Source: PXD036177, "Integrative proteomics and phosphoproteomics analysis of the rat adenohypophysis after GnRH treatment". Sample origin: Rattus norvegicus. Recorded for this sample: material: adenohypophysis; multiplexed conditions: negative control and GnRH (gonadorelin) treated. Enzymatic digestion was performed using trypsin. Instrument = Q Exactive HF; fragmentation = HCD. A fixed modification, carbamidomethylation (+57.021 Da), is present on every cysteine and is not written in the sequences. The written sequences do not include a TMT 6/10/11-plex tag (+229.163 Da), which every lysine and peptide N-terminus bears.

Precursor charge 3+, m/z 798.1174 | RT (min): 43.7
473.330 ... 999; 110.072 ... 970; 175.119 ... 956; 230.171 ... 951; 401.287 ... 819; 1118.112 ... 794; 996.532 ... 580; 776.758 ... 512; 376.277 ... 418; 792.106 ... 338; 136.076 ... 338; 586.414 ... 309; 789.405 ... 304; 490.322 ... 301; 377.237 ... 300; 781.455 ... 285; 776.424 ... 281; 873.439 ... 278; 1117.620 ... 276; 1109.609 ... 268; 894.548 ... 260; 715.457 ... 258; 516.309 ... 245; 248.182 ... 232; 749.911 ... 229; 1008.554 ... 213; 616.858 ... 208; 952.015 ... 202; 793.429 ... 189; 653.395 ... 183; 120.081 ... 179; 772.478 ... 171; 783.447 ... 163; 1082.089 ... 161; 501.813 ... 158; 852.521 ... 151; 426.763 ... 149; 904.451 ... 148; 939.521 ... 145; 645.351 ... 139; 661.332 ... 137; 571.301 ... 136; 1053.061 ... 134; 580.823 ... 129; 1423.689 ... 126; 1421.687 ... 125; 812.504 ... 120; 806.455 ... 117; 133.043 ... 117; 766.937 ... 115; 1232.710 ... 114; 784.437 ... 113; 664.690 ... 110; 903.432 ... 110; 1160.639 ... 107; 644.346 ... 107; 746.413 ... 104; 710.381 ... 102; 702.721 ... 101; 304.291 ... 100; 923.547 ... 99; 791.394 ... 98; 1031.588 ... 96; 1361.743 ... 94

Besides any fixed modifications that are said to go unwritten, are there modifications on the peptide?
No modification to report.

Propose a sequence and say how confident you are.
FLYQLHETEKEDLIR, probability 0.99

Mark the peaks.
110.072 imm. H
120.081 imm. F
136.076 imm. Y
175.119 y1+
230.171 whole tag
377.237 b1+
401.287 y3+
490.322 b2+
501.813 y6++
516.309 y4+
580.823 b7++
616.858 y8++
645.351 y5+
653.395 b3+
749.911 y10++
781.455 b4+
792.106 prec-H2O+++
806.455 y11++
952.015 y13++
996.532 b12++
1008.554 y14++
1031.588 b6+
1053.061 b13++
1109.609 b14++
1160.639 b7+
1232.710 y8+
1361.743 y9+